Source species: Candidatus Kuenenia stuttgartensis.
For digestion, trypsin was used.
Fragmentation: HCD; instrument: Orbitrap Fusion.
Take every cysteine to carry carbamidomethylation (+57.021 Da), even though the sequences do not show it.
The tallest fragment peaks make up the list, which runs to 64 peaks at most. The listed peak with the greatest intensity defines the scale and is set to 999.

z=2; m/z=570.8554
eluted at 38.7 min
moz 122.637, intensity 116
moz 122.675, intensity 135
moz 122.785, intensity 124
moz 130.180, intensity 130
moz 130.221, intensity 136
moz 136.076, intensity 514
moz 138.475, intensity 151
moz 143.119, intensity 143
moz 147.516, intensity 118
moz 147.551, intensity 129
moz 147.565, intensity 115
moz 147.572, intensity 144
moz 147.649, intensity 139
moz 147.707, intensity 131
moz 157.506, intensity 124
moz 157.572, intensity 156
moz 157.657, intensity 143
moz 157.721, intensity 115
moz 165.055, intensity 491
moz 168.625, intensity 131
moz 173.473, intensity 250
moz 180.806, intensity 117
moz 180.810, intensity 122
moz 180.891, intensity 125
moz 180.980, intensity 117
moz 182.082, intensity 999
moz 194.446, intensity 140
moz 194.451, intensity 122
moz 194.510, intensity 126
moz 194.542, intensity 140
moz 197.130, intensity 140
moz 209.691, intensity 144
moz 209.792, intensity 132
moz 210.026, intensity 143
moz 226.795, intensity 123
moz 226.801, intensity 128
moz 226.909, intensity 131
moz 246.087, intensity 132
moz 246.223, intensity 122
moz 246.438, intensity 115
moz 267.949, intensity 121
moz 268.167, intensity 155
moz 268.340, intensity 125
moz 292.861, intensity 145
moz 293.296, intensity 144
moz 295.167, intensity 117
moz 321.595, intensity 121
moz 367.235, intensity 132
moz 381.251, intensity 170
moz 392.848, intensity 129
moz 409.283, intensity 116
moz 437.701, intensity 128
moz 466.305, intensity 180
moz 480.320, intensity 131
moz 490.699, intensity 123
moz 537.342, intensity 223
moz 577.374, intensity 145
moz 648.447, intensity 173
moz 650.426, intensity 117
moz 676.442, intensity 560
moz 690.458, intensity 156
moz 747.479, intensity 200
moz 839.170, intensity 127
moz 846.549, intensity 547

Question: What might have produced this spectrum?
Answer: VPVIGPILGLY, very high

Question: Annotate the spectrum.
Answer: 182.082: y1, 676.442: b7, 846.549: b9, 136.076: Y immonium, 466.305: b5, 648.447: a7, 381.251: IGPI internal, 268.167: IGP internal, 577.374: PVIGPI internal, 197.130: b2, 367.235: PVIG internal, 295.167: y2, 409.283: b4